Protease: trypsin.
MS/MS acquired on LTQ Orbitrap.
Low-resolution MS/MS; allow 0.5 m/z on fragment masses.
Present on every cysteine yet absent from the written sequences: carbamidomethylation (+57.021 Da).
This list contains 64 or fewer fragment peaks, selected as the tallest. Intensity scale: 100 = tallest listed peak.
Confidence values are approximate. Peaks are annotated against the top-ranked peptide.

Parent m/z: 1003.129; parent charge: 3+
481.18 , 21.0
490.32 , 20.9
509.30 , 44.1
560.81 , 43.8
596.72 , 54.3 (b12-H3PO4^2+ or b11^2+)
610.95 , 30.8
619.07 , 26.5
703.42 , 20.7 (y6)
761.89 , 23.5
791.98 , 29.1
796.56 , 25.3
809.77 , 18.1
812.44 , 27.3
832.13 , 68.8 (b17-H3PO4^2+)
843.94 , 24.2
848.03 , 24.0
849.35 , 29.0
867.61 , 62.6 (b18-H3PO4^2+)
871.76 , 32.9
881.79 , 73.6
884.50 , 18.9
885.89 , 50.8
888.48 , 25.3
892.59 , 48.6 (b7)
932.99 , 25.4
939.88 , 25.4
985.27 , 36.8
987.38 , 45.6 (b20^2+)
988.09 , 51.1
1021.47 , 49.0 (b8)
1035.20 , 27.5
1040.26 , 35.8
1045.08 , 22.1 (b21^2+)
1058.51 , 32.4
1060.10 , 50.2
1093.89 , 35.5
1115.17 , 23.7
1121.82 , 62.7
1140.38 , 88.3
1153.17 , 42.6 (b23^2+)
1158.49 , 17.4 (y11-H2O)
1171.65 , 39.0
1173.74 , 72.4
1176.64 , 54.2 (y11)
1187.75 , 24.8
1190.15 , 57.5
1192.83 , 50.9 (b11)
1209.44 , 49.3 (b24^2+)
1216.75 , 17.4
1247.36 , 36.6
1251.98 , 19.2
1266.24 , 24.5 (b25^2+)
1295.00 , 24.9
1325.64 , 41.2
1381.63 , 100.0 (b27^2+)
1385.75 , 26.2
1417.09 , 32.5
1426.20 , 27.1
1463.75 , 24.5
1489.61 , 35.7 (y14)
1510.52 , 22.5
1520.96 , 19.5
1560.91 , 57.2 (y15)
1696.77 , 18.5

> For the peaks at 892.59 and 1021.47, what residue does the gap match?
The residue mass of glutamate (E) is 129.04, which matches the gap of 128.88.

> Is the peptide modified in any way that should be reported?
Yes, this peptide has phosphorylation on S4.

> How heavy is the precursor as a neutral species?
Subtract 1.00728 from the m/z and multiply the result by 3: 3006.365 Da.

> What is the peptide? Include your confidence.
RLLS(+79.97)VDQEGGGPSAAELAAADSELLDDDL
Confidence: good